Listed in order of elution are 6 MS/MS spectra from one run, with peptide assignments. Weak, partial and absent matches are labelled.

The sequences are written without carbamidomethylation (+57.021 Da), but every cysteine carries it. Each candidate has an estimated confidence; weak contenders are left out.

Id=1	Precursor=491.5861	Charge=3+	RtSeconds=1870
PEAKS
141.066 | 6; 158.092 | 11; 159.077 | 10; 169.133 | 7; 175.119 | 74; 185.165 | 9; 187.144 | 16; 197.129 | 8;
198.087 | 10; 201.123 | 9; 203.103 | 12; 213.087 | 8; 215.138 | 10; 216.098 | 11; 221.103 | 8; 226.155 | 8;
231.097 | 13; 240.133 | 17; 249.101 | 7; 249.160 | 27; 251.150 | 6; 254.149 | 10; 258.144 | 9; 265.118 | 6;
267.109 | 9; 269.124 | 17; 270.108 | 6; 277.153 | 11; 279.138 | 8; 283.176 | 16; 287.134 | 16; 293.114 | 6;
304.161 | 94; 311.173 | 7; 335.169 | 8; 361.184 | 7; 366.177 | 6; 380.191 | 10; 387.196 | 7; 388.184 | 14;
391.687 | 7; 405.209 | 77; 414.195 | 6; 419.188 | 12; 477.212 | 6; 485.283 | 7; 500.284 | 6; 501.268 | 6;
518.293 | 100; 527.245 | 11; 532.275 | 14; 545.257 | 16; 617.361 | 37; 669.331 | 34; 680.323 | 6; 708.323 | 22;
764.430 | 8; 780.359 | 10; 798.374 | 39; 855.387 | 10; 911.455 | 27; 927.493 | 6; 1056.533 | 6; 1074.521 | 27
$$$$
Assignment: ASEKEYFVITER picked at isotope +1
ID confidence: confident
Molecular formula: C66H102N16O22; Explained intensity: 63%; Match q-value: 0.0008; From protein: leucine--tRNA ligase (MMYC01_202298, A0A175W8V1); Neutral mass: 1471.736 Da (M+1 peak)
Ions assigned: 141.066 [b2-H2O] | 158.092 [y1-NH3] | 159.077 [b2] | 175.119 [y1] | 187.144 [int IT-CO] | 197.129 [int IT-H2O] | 203.103 [int TE-CO] | 213.087 [int TE-H2O] | 215.138 [int IT] | 231.097 [int TE] | 240.133 [int EK-H2O] | 258.144 [int EK] | 265.118 [int EY-CO] | 270.108 [b3-H2O] | 287.134 [y2-NH3] | 293.114 [int EY] | 304.161 [y2] | 387.196 [y3-H2O] | 388.184 [y3-NH3] | 405.209 [y3] | 419.188 [b7-H2O 2+] | 500.284 [y4-H2O] | 501.268 [y4-NH3] | 518.293 [y4] | 527.245 [b5-H2O] | 545.257 [b5] | 617.361 [y5] | 680.323 [a6] | 708.323 [b6] | 764.430 [y6] | 855.387 [b7] | 927.493 [y7] | 1056.533 [y8]

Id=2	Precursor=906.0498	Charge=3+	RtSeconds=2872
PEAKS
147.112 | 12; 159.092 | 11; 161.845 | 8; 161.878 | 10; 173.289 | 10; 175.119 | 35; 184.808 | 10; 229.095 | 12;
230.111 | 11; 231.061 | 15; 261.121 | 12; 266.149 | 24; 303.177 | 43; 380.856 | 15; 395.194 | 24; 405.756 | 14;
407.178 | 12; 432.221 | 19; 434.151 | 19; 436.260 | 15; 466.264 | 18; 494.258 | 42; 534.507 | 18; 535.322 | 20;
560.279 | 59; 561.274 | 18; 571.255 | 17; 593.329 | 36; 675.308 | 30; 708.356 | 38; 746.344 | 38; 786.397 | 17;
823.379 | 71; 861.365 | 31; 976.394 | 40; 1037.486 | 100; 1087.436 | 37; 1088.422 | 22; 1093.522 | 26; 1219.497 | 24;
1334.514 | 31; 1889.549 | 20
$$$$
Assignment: PPAEVVDDVDVNMDDQDDADQEQR picked at isotope +1
ID confidence: confident
Molecular formula: C108H167N31O49S; Explained intensity: 69%; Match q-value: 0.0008; From protein: Histone acetyltransferase type B subunit 2 (MMYC01_201462, A0A175WCK2); Neutral mass: 2715.128 Da (M+1 peak)
Ions assigned: 175.119 [y1] | 231.061 [int DD] | 266.149 [b3] | 303.177 [y2] | 395.194 [b4] | 432.221 [y3] | 466.264 [a5] | 494.258 [b5] | 560.279 [y4] | 593.329 [b6] | 675.308 [y5] | 708.356 [b7] | 746.344 [y6] | 823.379 [b8] | 861.365 [y7] | 976.394 [y8] | 1037.486 [b10] | 1087.436 [y9-NH3] | 1219.497 [y10] | 1334.514 [y11]

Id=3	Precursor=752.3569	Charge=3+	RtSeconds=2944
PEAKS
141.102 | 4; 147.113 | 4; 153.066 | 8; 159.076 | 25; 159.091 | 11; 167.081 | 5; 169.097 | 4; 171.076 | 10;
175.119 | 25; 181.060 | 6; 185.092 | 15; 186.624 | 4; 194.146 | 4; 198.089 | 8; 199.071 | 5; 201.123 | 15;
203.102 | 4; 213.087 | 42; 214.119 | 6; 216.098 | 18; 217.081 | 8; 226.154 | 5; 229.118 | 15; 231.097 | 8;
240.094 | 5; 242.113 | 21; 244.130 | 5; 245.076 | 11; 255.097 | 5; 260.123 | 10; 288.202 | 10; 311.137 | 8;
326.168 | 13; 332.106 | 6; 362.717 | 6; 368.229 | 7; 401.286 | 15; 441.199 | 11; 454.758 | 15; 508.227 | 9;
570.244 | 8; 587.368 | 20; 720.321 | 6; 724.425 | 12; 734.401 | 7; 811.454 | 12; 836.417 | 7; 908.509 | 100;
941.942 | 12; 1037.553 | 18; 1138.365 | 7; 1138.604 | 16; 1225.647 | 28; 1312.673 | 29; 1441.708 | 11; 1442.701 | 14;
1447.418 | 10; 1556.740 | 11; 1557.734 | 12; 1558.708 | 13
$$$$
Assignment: SATNPDLDESSTEPSHWLIR
ID confidence: confident
Molecular formula: C96H147N27O36; Explained intensity: 82%; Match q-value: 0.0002; From protein: 2'-phosphotransferase (MMYC01_207906, A0A175VYR6); Neutral mass: 2254.049 Da
Ions assigned: 159.076 [b2] | 159.091 [immonium W] | 167.081 [int PS-H2O] | 175.119 [y1] | 185.092 [int PS] | 198.089 [int TN-H2O] | 199.071 [int ES-H2O] | 201.123 [int DL-CO] | 203.102 [int TE-CO] | 213.087 [int PD] | 216.098 [int TN] | 217.081 [int ES] | 229.118 [int DL] | 231.097 [int TE] | 242.113 [b3-H2O] | 245.076 [int DE] | 260.123 [b3] | 288.202 [y2] | 326.168 [int PDL] | 332.106 [int DES] | 362.717 [y5 2+] | 401.286 [y3] | 441.199 [int PDLD] | 454.758 [y7 2+] | 508.227 [int PSHW] | 570.244 [int PDLDE] | 587.368 [y4] | 724.425 [y5] | 734.401 [int PSHWLI] | 811.454 [y6] | 908.509 [y7] | 1037.553 [y8] | 1138.604 [y9] | 1225.647 [y10] | 1312.673 [y11] | 1441.708 [y12] | 1442.701 [y12 iso1] | 1556.740 [y13] | 1557.734 [y13 iso1]

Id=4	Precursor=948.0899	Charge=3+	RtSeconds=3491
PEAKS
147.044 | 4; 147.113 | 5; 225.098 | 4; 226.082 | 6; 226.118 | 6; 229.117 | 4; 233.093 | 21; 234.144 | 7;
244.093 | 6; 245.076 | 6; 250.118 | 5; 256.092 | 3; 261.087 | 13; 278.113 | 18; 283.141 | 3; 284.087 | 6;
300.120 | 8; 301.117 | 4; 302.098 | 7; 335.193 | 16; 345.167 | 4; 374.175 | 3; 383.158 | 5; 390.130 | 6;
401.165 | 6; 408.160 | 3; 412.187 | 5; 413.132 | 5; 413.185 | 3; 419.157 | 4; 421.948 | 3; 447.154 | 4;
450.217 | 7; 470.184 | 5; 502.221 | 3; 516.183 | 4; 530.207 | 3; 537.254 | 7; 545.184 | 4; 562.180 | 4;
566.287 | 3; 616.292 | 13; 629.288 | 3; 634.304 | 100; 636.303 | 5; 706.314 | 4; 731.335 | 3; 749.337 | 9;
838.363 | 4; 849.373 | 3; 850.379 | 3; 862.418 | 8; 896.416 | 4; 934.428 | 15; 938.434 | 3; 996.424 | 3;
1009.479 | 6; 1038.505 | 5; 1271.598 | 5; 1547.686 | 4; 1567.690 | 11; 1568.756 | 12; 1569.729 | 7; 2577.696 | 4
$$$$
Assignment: YNEGDEVELSHPQGEFFLDPSDTSK picked at isotope +2
ID confidence: fairly confident
Molecular formula: C124H178N30O47; Explained intensity: 63%; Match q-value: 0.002; From protein: nitric oxide dioxygenase (MMYC01_207155, A0A175W1X2); Neutral mass: 2841.248 Da (M+2 peak)
Ions assigned: 147.113 [y1] | 225.098 [int SH] | 226.082 [int NE-H2O] | 226.118 [int PQ] | 229.117 [int EV] | 234.144 [y2] | 244.093 [int NE] | 245.076 [int DE] | 250.118 [a2] | 261.087 [b2-NH3] | 278.113 [b2] | 283.141 [int PQG] | 284.087 [int EGD-H2O] | 300.120 [int DPS] | 301.117 [int NEG] | 302.098 [int EGD] | 335.193 [y3] | 390.130 [b3-NH3] | 401.165 [int GDEV] | 447.154 [b4-NH3] | 450.217 [y4] | 537.254 [y5] | 562.180 [b5-NH3] | 616.292 [y6-H2O] | 634.304 [y6] | 706.314 [int PQGEFF] | 749.337 [y7] | 862.418 [y8] | 896.416 [y16 2+] | 1009.479 [y9]

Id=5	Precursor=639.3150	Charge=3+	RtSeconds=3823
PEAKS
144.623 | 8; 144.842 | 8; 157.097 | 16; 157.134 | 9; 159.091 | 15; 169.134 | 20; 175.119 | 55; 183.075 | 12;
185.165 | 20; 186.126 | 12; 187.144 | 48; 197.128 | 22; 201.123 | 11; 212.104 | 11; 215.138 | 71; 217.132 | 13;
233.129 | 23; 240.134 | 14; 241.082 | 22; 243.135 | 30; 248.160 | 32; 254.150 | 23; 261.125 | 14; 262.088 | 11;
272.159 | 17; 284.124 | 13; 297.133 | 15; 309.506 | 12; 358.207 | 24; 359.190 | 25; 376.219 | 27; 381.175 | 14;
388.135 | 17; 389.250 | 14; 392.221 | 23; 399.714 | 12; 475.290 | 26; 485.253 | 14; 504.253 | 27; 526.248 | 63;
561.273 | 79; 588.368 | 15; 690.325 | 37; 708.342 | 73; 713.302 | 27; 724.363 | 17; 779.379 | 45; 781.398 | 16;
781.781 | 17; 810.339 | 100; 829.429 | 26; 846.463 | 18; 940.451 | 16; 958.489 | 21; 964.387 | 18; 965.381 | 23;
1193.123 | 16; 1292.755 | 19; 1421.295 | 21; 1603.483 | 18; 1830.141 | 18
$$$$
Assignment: LTPPGEWGADIAFGNSQR
ID confidence: fairly confident
Molecular formula: C85H126N24O27; Explained intensity: 33%; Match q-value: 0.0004; From protein: Glycine cleavage system P protein (MMYC01_201293, A0A175WEY8); Neutral mass: 1914.923 Da
Ions assigned: 159.091 [immonium W] | 175.119 [y1] | 187.144 [a2] | 197.128 [b2-H2O] | 215.138 [b2] | 284.124 [int PGE] | 381.175 [int PPGE] | 504.253 [y4] | 561.273 [y5] | 690.325 [y6-H2O] | 708.342 [y6] | 779.379 [y7]

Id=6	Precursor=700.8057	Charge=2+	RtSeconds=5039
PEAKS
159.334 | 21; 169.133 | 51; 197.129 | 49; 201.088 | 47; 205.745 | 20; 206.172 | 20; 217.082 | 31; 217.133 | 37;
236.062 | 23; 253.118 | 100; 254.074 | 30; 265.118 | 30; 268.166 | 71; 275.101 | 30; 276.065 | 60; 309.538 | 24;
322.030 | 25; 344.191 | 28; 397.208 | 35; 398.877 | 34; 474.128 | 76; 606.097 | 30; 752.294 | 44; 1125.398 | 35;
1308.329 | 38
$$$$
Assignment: DCSEIFPVAEYA
ID confidence: leaning
Neutral mass: 1399.597 Da
Ions assigned: 253.118 [y2] | 268.166 [int PVA] | 276.065 [b2] | 397.208 [int PVAE] | 474.128 [b4-H2O] | 752.294 [b6]

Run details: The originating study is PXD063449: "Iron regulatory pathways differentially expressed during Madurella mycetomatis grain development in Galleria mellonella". Sample organism: Madurella mycetomatis. The sample: strain: MM55; material: mycelia; treatment: iron limitation; time: 7 days; medium: iron-deplete yeast nitrogen base with glucose and glutamine, pH 6.5; extract: SDS lysate, FASP tryptic digest. Enzyme used for proteolysis: trypsin. Fragmentation was carried out by HCD, with Q Exactive as the instrument.